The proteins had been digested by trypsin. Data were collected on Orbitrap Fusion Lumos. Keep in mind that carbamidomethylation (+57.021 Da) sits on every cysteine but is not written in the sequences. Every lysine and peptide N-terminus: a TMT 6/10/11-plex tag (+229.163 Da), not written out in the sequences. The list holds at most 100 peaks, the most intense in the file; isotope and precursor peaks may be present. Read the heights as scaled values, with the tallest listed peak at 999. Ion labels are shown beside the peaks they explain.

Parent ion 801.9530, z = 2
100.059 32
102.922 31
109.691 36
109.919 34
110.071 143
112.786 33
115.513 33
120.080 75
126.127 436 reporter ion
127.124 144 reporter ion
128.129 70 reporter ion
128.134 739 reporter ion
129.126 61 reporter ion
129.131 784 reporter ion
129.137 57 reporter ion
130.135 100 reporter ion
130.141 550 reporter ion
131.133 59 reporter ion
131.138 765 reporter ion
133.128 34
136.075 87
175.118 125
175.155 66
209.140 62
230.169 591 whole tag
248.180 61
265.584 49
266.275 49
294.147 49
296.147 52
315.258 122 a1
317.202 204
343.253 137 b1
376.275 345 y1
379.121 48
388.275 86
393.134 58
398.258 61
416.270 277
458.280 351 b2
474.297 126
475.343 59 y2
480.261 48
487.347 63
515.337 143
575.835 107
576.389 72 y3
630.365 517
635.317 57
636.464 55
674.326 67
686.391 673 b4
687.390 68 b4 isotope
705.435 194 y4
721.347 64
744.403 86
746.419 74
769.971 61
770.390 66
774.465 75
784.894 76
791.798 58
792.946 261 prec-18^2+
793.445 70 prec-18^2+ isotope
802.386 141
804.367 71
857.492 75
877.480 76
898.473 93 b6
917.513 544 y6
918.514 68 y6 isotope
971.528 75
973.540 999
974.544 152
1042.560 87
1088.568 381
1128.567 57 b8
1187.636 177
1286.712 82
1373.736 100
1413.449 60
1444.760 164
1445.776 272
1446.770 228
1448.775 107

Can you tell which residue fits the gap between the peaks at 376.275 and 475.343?
Subtraction gives 99.068, which matches the residue mass of valine (V) (99.068).

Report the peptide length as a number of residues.
A total of 10 residues.

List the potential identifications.
IDIDPDETVK
Match confidence: confident
Other possibilities: none found

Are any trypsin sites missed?
Count: 0.